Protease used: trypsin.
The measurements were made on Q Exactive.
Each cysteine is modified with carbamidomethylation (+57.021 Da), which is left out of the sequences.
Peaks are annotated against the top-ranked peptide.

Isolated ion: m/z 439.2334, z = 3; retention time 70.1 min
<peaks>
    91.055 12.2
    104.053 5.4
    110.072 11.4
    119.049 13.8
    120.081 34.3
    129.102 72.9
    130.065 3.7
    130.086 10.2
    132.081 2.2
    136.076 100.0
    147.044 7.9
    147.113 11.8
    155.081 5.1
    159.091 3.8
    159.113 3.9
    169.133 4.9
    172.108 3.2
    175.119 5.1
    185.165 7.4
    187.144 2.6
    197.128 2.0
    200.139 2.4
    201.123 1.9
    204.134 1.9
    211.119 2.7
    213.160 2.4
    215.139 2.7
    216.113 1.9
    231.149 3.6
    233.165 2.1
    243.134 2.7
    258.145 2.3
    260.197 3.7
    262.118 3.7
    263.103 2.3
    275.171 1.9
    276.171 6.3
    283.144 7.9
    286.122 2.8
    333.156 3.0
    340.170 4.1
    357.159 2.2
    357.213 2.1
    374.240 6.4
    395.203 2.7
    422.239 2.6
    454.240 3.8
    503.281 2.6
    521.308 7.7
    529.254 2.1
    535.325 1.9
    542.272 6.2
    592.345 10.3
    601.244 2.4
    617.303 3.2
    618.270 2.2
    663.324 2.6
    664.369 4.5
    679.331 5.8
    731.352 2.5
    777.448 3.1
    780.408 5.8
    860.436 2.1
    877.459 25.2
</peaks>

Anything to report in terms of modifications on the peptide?
Modifications to report: none.

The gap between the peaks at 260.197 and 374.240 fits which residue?
Delta = 114.043; match: asparagine (N) (residue mass 114.043).

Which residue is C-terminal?
Lysine (K).

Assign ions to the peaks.
y1 +K at 147.113 | y2 +L at 260.197 | y3 +N at 374.240 | y4 +F at 521.308 | y5 +A at 592.345 | y7 +GM at 780.408 | y8 +P at 877.459 | y9++ +K at 503.281 | y1-H2O at 129.102 | y1-NH3 at 130.086 | y3-NH3 at 357.213 | y8-NH3 at 860.436 | a2 at 283.144 | PG internal at 155.081 | FN internal at 262.118 | FK internal at 276.171 | PGM internal at 286.122 | AFN internal at 333.156 | PGMA internal at 357.159 | PGMAFN internal at 618.270 | Imm-M at 104.053 | Imm-F at 120.081 | Imm-Y at 136.076

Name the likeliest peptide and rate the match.
YFKPGMAFNLK
Probability: 0.99
Not ruled out: none found

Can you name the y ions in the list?
y1, y2, y3, y4, y5, y7, y8 and y9.

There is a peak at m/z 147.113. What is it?
The ion y1 gives the peak at m/z 147.113; it corresponds to the last residue (K), charge 1+.

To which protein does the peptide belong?
Complement component c3-1 (C3, F8R8R0), residues 367 to 377.

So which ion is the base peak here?
For m/z 136.076, the assignment is Imm-Y: the immonium ion of tyrosine.